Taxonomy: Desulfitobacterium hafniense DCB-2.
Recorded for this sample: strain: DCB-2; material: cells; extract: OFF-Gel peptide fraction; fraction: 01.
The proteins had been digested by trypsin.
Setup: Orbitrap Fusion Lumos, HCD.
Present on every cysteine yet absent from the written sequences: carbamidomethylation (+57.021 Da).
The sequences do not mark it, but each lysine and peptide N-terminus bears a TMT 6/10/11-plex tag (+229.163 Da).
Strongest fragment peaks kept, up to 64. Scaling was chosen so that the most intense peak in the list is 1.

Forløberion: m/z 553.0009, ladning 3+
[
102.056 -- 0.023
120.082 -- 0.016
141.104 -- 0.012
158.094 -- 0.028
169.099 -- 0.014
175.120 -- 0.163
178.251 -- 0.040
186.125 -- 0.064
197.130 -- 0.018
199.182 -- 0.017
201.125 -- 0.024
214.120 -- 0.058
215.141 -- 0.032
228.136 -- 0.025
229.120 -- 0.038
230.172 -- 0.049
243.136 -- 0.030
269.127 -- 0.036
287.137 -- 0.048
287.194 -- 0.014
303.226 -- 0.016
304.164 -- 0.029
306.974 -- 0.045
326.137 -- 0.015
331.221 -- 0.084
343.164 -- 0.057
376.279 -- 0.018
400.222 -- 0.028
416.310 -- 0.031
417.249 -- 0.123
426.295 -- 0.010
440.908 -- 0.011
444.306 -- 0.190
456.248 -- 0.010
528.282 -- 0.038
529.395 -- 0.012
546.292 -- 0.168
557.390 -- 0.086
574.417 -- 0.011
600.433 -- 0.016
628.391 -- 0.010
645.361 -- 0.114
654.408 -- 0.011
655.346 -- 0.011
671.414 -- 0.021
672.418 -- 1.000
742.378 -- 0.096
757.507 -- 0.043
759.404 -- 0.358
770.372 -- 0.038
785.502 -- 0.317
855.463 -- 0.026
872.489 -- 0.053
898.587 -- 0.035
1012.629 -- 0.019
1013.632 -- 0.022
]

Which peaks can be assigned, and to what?
175.120: y1 +R, 304.164: y2 +E, 417.249: y3 +I, 546.292: y4 +E, 645.361: y5 +V, 759.404: y6 +N, 872.489: y7 +I, 331.221: b1 +T, 444.306: b2 +I, 557.390: b3 +I, 672.418: b4 +D, 785.502: b5 +L, 898.587: b6 +I, 1012.629: b7 +N, 158.094: y1-17, 287.137: y2-17, 400.222: y3-17, 528.282: y4-18, 742.378: y6-17, 855.463: y7-17, 426.295: b2-18, 654.408: b4-18, 303.226: a1, 416.310: a2, 529.395: a3, 757.507: a5, 186.125: NV-28 internal, 201.125: ID-28 internal, 214.120: NV internal, 215.141: EI-28 internal, 228.136: IN internal, 229.120: ID internal, 243.136: EI internal, 343.164: NVE internal, 456.248: DLIN internal, 102.056: Imm-E, 230.172: whole tag, 1013.632: b7+i

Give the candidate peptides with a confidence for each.
TIIDLINVEIER, 0.99